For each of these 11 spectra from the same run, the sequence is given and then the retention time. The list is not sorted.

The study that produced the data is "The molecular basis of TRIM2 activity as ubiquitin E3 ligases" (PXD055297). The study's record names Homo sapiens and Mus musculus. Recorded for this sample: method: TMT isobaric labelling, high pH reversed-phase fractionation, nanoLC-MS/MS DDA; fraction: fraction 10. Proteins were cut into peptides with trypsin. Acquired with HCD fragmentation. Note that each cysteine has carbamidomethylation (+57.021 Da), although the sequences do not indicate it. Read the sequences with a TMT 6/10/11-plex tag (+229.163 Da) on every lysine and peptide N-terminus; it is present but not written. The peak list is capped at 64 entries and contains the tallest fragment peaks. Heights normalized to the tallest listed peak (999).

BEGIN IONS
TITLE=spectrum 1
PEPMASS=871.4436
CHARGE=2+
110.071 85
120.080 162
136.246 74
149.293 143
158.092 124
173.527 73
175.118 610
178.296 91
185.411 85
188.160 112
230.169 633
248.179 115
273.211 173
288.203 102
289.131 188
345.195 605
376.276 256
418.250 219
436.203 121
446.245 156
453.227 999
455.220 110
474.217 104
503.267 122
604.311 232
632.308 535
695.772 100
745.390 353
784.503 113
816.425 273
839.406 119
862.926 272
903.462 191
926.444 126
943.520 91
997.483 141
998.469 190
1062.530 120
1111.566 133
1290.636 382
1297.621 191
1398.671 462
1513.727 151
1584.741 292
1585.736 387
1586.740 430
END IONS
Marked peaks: immonium F = 120.080, y1-NH3 = 158.092, y1 = 175.118, cleaved tag = 230.169, y2-NH3 = 289.131, b1 = 345.195, a2 = 418.250, y3-NH3 = 436.203, b2 = 446.245, y3 = 453.227, b3 = 503.267, a4 = 604.311, b4 = 632.308, b5 = 745.390, b6 = 816.425, y7 = 839.406, precursor-NH3²⁺ = 862.926, b7 = 903.462, y8 = 926.444, y9 = 997.483
First choice: DTGELASASLDFMR (prob. 90%)
Recorded at 77.7 min

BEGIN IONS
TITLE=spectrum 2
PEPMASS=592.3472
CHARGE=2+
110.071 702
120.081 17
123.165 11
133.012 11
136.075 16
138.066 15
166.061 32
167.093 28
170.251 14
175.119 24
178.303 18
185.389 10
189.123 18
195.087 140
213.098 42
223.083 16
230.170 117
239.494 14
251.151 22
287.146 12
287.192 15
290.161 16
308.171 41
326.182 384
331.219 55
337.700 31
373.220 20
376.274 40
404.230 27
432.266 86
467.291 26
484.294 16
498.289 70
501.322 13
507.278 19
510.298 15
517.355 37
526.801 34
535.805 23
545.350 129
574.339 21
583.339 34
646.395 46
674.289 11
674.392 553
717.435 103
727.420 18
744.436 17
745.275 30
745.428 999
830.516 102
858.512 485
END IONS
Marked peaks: immonium H = 110.071, internal HG-CO = 167.093, y2 = 189.123, internal HG = 195.087, cleaved tag = 230.170, internal IH = 251.151, y3-H2O = 308.171, y3 = 326.182, b1 = 331.219, b2 = 432.266, b7²⁺ = 498.289, y5 = 510.298, a3 = 517.355, b8²⁺ = 526.801, b3 = 545.350, precursor-H2O²⁺ = 583.339, a4 = 646.395, b4 = 674.392, a5 = 717.435, b5-H2O = 727.420, b5 = 745.428, a6 = 830.516, b6 = 858.512
First choice: TTIEAIHGL (prob. 99%)
Recorded at 60.1 min

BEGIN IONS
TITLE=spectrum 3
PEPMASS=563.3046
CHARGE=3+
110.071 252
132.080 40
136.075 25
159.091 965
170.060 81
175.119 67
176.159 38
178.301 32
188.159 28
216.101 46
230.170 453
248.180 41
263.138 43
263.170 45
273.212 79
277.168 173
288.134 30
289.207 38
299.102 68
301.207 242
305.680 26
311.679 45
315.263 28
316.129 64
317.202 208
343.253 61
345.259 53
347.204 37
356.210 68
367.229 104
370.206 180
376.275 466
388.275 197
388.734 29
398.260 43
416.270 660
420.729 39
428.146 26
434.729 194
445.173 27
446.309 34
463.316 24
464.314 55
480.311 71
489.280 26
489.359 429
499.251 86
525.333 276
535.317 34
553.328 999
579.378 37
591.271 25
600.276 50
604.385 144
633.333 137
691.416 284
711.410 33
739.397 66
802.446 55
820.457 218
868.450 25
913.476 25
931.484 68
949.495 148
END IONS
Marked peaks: immonium H = 110.071, immonium W = 159.091, cleaved tag = 230.170, b3²⁺ = 277.168, internal WE-CO = 288.134, a1 = 289.207, internal WE = 316.129, b1 = 317.202, b4²⁺ = 370.206, y1 = 376.275, a2 = 388.275, b2-H2O = 398.260, b2 = 416.270, b5²⁺ = 434.729, internal WEE = 445.173, y2 = 489.359, b6²⁺ = 499.251, a3 = 525.333, b3-H2O = 535.317, b3 = 553.328, b8-H2O²⁺ = 591.271, b8²⁺ = 600.276, y3 = 604.385, y4 = 691.416, y5-H2O = 802.446, y5 = 820.457, b5 = 868.450, y6-H2O = 931.484, y6 = 949.495
First choice: SVHWEESDIK (prob. 99%)
Recorded at 46.5 min

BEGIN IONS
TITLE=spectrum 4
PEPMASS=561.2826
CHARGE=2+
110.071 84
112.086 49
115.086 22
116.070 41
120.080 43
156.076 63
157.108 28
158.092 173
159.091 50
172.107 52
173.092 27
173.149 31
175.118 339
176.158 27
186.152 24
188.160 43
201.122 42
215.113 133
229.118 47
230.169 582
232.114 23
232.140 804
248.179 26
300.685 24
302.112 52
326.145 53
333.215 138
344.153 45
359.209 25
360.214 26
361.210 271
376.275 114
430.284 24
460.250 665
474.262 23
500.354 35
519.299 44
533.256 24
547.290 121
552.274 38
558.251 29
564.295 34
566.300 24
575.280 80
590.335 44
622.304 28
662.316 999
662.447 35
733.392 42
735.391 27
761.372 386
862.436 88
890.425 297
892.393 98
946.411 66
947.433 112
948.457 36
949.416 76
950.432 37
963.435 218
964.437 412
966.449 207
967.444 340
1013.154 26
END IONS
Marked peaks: immonium R-NH3 = 112.086, y1-H2O = 157.108, y1-NH3 = 158.092, immonium W = 159.091, y1 = 175.118, internal VE-CO = 201.122, y2-NH3 = 215.113, internal VE = 229.118, cleaved tag = 230.169, y2 = 232.140, internal WD = 302.112, a1 = 333.215, y3-NH3 = 344.153, b1 = 361.210, y4 = 460.250, a2 = 519.299, b2 = 547.290, precursor-H2O²⁺ = 552.274, y5-NH3 = 558.251, y5 = 575.280, b3 = 662.316, a5 = 862.436, b5 = 890.425
First choice: MWDVEGR (prob. 99%)
Recorded at 49.5 min

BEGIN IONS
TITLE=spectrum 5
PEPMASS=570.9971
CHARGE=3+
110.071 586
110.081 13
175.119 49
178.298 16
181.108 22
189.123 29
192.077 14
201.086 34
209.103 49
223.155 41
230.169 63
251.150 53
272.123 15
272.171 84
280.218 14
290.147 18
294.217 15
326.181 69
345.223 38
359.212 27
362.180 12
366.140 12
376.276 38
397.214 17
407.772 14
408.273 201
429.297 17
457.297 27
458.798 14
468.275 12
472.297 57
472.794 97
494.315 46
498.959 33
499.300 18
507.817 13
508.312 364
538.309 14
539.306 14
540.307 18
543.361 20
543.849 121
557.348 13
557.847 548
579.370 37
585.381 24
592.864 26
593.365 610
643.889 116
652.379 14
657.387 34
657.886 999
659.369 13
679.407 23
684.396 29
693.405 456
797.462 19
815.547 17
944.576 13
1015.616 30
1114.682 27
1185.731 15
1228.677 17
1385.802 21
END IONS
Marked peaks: immonium H = 110.071, internal AH-CO = 181.108, y2 = 189.123, internal EA = 201.086, internal AH = 209.103, internal HL-CO = 223.155, cleaved tag = 230.169, internal HL = 251.150, internal AEA = 272.123, y6-H2O²⁺ = 290.147, b1²⁺ = 294.217, y3 = 326.181, y4 = 397.214, b3²⁺ = 408.273, b4²⁺ = 472.794, b5²⁺ = 508.312, b6²⁺ = 557.847, b7²⁺ = 593.365, b8²⁺ = 657.886, b9-H2O²⁺ = 684.396, b9²⁺ = 693.405, b4 = 944.576, b5 = 1015.616, b6 = 1114.682, b7 = 1185.731, b9 = 1385.802
First choice: KLDEAVAEAHLG (prob. 99%)
Recorded at 56.3 min

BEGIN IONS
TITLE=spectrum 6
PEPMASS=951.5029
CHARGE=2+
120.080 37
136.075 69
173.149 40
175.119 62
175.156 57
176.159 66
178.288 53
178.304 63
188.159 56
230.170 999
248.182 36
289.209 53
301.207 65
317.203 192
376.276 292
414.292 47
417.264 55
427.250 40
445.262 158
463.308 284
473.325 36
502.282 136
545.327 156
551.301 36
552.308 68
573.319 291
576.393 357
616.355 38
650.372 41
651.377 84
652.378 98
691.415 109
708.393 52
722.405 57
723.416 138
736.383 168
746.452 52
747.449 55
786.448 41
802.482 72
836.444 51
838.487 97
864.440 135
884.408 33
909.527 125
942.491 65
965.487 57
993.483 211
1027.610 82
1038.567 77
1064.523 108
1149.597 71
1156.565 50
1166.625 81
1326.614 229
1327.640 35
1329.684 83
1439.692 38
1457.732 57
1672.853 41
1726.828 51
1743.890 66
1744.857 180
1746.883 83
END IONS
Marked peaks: immonium F = 120.080, immonium Y = 136.075, cleaved tag = 230.170, a1 = 289.209, b1 = 317.203, y1 = 376.276, a2 = 417.264, b2-H2O = 427.250, b2 = 445.262, y2 = 463.308, b3 = 502.282, a4 = 545.327, b4 = 573.319, y3 = 576.393, y4 = 691.415, a5 = 708.393, b5 = 736.383, a6 = 836.444, y5 = 838.487, b6 = 864.440, y6 = 909.527, precursor-H2O²⁺ = 942.491, a7 = 965.487, b7 = 993.483, y7 = 1038.567, b8 = 1064.523, y8-NH3 = 1149.597, y8 = 1166.625, b10 = 1326.614, y9 = 1329.684, b11 = 1439.692
First choice: SQGAYQEAFDISK (prob. 99%)
Recorded at 60.3 min

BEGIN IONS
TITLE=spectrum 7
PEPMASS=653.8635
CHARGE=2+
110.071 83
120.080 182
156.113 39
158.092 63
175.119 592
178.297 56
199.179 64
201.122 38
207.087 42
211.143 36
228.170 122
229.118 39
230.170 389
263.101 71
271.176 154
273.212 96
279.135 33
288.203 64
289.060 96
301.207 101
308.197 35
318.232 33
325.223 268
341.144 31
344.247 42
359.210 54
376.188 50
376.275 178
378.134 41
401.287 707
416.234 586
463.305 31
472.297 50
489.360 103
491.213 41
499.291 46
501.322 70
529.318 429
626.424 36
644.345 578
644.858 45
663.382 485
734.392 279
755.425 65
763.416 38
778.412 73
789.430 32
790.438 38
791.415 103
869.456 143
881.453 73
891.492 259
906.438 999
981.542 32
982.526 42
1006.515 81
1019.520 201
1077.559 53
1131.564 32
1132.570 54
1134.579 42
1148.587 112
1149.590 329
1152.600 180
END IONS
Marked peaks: immonium F = 120.080, y1-NH3 = 158.092, y1 = 175.119, internal DI-CO = 201.122, internal DI = 229.118, cleaved tag = 230.170, internal DF = 263.101, y2-NH3 = 271.176, a1 = 273.212, y2 = 288.203, b1 = 301.207, internal IDF = 376.188, y3 = 401.287, b2 = 416.234, internal DIDF = 491.213, y4-NH3 = 499.291, a3 = 501.322, b3 = 529.318, b4 = 644.345, precursor-H2O²⁺ = 644.858, y5 = 663.382, a5 = 763.416, y6 = 778.412, b5 = 791.415, y7 = 891.492, b6 = 906.438, y8 = 1006.515, b7 = 1019.520
First choice: ADIDFDIIR (prob. 99%)
Recorded at 75.5 min

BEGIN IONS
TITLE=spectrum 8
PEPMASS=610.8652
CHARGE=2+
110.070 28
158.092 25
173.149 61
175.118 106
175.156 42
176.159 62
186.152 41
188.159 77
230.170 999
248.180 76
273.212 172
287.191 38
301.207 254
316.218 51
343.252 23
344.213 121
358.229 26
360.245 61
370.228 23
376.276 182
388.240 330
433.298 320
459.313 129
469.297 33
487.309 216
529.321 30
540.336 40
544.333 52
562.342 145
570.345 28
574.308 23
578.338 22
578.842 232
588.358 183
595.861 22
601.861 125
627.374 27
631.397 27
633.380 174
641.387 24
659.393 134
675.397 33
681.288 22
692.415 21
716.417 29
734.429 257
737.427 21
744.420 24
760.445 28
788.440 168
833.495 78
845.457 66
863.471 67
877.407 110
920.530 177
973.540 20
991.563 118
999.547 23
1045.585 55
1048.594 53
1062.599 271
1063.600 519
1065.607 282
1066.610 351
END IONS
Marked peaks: cleaved tag = 230.170, a1 = 273.212, b1 = 301.207, a2 = 360.245, b2-H2O = 370.228, y1 = 376.276, b2 = 388.240, y2 = 433.298, a3 = 459.313, b3-H2O = 469.297, b3 = 487.309, y3-H2O = 544.333, y3 = 562.342, b4-H2O = 570.345, b4 = 588.358, precursor-H2O²⁺ = 601.861, a5 = 631.397, y4 = 633.380, b5-H2O = 641.387, b5 = 659.393, y5-H2O = 716.417, y5 = 734.429, a6 = 760.445, b6 = 788.440, y6 = 833.495, b7 = 845.457, y7 = 920.530
First choice: ASVTAEGK (prob. 99%)
Recorded at 25.3 min

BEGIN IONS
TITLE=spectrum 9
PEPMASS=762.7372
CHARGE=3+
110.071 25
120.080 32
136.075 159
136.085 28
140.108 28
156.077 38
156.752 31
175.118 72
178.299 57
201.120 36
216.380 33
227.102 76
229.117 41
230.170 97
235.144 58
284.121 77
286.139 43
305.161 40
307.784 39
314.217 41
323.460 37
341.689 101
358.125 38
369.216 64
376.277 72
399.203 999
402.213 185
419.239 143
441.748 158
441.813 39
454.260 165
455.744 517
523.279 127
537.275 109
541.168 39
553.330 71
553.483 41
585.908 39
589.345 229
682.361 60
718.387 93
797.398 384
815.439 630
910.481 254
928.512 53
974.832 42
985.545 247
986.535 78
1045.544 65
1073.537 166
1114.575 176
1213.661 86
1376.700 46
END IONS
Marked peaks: immonium H = 110.071, immonium F = 120.080, immonium Y = 136.075, y1 = 175.118, internal PE = 227.102, internal VE = 229.117, cleaved tag = 230.170, internal PEG = 284.121, internal VEG = 286.139, y2-NH3 = 305.161, b4²⁺ = 341.689, b5²⁺ = 399.203, y3-NH3 = 402.213, y3 = 419.239, b2 = 454.260, b6²⁺ = 455.744, b7²⁺ = 537.275, b3 = 553.330, y5 = 589.345, y6 = 718.387, b5 = 797.398, y7 = 815.439, b6 = 910.481, y9 = 985.545, a7 = 1045.544, b7 = 1073.537, y11 = 1213.661
First choice: SHVEDLYVEGLPEGIPFR (prob. 99%)
Recorded at 83.9 min

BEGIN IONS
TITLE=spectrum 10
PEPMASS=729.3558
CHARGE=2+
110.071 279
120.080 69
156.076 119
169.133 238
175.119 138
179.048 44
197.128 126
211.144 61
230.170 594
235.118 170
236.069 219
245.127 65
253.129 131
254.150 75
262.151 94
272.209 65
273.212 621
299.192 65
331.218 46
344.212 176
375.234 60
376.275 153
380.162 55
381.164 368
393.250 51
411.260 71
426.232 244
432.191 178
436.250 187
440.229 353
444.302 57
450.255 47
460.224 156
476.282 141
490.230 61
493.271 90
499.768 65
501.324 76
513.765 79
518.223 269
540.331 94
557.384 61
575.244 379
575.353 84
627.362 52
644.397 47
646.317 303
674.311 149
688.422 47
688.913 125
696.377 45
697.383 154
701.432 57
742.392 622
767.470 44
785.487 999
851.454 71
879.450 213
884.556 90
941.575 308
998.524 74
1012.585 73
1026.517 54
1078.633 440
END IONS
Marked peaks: immonium H = 110.071, immonium F = 120.080, y1 = 179.048, cleaved tag = 230.170, y2 = 236.069, internal PVG = 254.150, b1 = 344.212, y4 = 432.191, b6²⁺ = 440.229, b7²⁺ = 513.765, b3 = 540.331, b4 = 627.362, b5 = 742.392, a6 = 851.454, b6 = 879.450, a7 = 998.524, b7 = 1026.517
First choice: NPVSDHFPVGC (prob. 99%)
Recorded at 52.3 min

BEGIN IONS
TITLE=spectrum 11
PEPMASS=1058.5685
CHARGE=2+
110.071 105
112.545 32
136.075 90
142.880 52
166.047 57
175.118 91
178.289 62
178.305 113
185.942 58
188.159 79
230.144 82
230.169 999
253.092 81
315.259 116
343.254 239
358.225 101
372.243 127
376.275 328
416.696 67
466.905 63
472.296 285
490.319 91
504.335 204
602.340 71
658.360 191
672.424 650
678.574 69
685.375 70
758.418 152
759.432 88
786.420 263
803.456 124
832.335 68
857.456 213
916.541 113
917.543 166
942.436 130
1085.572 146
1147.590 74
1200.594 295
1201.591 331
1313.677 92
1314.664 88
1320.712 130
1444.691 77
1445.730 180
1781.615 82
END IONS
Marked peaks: cleaved tag = 230.169, a1 = 315.259, b1 = 343.254, y1 = 376.275, b2 = 472.296, y2 = 504.335, b4 = 658.360, y4 = 672.424, b5 = 786.420, y5 = 803.456, b6 = 857.456, y6 = 916.541, b8 = 1085.572, b9 = 1200.594, b9 isotope = 1201.591, b10 = 1313.677
First choice: LEQ(deam)GQAIDDLMPAQK (prob. 95%)
Recorded at 74.6 min